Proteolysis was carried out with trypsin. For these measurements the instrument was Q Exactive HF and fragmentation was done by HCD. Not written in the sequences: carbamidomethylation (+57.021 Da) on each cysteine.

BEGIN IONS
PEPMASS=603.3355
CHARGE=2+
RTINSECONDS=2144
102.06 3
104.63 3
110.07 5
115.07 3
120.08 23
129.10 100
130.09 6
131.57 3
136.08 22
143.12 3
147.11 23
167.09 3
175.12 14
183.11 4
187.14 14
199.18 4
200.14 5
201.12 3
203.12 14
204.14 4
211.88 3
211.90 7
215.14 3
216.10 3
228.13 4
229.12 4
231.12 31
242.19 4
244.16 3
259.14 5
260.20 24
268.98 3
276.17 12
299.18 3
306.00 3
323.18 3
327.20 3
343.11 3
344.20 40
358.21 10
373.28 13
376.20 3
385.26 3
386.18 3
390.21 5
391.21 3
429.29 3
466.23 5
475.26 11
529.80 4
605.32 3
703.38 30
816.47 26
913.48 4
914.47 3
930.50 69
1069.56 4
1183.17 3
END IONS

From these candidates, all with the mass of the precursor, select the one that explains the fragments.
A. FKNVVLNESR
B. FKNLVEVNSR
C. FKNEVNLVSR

B, i.e. FKNLVEVNSR.

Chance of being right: 0.99
Identified fragments:
ion	m/z
y1	175.12
y3	376.20
y4	475.26
y6	703.38
y7	816.47
y8	930.50
y9^2+	529.80
b2	276.17
b3	390.21
y8-NH3	913.48
b2-NH3	259.14
int NLV	327.20
imm(E)	102.06
imm(F)	120.08